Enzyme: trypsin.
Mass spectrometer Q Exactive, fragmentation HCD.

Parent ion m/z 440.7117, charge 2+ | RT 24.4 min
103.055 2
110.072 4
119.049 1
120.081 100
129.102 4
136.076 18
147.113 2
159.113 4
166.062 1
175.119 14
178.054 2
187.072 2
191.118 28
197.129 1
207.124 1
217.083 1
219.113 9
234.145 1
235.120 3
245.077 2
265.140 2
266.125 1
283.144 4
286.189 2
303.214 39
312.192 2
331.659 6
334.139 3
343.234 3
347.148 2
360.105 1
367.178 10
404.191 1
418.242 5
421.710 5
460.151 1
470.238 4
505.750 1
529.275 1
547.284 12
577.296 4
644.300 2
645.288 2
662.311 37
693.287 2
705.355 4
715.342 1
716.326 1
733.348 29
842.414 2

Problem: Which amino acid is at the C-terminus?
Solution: Arginine, i.e. R.

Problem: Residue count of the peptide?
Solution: 7 residues in total.

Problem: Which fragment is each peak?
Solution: y1 +R 175.119, y2 +K 303.214, y3 +D 418.242, y4 +E 547.284, y5 +D 662.311, y5²⁺ 331.659, y6 +A 733.348, y6²⁺ 367.178, b2 +FA 219.113, b3 +D 334.139, y2-NH3 286.189, y4-H2O 529.275, y4-H2O²⁺ 265.140, y5-H2O 644.300, y5-NH3 645.288, y6-H2O 715.342, y6-NH3 716.326, a2 191.118, internal-AD 187.072, internal-DE-CO 217.083, internal-DE 245.077, internal-DED 360.105, immonium F 120.081

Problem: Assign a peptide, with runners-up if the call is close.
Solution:
1. FADEDKR 99%

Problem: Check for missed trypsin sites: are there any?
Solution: 1, on the C-terminal side of K6.

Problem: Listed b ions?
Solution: b2 and b3.